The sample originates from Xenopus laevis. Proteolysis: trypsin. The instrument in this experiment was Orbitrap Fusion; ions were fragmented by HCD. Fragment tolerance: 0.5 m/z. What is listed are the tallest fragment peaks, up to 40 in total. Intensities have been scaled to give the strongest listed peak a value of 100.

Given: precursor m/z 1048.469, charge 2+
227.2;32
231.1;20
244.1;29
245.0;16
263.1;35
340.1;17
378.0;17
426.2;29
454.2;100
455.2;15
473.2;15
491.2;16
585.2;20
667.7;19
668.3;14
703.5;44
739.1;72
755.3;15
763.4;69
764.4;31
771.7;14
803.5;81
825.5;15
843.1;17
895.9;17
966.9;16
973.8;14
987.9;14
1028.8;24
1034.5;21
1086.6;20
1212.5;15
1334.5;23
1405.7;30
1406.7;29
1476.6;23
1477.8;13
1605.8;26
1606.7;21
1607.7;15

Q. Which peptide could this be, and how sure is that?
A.
#1 SRPLPPDPSEEEAAELDDE: 99%

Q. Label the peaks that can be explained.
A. y2 at 263.1 | y3 at 378.0 | y4 at 491.2 | b2 at 244.1 | b4 at 454.2 | b7 at 763.4 | b12 at 1334.5 | b13 at 1405.7 | b13++ at 703.5 | b14 at 1476.6 | b14++ at 739.1 | b15 at 1605.8 | b15++ at 803.5 | y4-H2O at 473.2 | b2-NH3 at 227.2 | a4 at 426.2 | b4 iso1 at 455.2 | b7 iso1 at 764.4 | b13 iso1 at 1406.7 | b14 iso1 at 1477.8 | b15 iso1 at 1606.7